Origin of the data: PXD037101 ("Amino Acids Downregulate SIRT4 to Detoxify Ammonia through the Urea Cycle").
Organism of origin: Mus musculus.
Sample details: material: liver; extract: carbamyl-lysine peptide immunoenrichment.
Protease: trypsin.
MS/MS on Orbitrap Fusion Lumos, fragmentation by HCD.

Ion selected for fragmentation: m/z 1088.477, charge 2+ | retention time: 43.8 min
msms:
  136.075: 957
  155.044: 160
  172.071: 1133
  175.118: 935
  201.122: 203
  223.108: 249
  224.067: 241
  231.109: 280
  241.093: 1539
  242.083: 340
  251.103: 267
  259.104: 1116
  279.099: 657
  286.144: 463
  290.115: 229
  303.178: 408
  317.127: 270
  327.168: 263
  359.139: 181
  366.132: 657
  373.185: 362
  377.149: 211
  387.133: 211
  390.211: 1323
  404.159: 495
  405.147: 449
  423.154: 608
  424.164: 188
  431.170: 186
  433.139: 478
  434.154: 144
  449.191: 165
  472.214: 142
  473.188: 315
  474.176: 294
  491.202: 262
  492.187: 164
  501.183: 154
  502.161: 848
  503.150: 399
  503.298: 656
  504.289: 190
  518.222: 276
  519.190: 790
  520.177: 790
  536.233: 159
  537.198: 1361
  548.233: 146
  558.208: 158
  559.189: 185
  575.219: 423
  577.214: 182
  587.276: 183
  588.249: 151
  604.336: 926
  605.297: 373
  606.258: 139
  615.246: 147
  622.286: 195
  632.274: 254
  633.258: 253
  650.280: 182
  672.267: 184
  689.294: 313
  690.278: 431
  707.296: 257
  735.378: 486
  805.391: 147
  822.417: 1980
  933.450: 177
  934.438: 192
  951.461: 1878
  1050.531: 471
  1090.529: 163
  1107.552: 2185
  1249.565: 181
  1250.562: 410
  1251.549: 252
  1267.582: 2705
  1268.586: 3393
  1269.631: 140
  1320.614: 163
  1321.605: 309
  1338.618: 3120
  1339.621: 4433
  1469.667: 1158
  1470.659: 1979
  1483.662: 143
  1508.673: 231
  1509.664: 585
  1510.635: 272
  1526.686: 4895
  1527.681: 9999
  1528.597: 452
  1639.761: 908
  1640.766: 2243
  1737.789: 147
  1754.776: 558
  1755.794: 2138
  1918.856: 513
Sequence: NGSYDIGMAC[Carbamidomethyl]GVESMTLSQR [99%]
Modifications: carbamidomethylation on C10
Bond coverage: 18 of 19
Source protein: 3-ketoacyl-CoA thiolase B, peroxisomal (Acaa1b, Q8VCH0)
Residues: 139-158
Taxon: Mus musculus
Stretches of unproven order: N1-G2
Interpreted peaks:
mz,ion
136.075,imm(Y)
155.044,b2-NH3
172.071,b2
175.118,y1
201.122,LS internal
223.108,SY-CO internal
231.109,a3
241.093,b3-H2O
251.103,SY internal
259.104,b3
279.099,YD internal
303.178,y2
317.127,C[Carbamidomethyl]GV internal
366.132,SYD internal
373.185,y3-NH3
390.211,y3
404.159,b4-H2O
405.147,b4-NH3
423.154,GSYD internal
503.298,y4
519.190,b5-H2O
520.177,b5-NH3
537.198,b5
604.336,y5
622.286,a6
632.274,b6-H2O
633.258,b6-NH3
650.280,b6
689.294,b7-H2O
690.278,b7-NH3
707.296,b7
735.378,y6
805.391,y7-NH3
822.417,y7
933.450,y8-H2O
934.438,y8-NH3
951.461,y8
1050.531,y9
1090.529,y10-NH3
1107.552,y10
1249.565,y11-H2O
1250.562,y11-NH3
1267.582,y11
1268.586,y11 M+1
1320.614,y12-H2O
1321.605,y12-NH3
1338.618,y12
1339.621,y12 M+1
1469.667,y13
1470.659,y13 M+1
1508.673,y14-H2O
1509.664,y14-NH3
1526.686,y14
1639.761,y15
1737.789,y16-NH3
1754.776,y16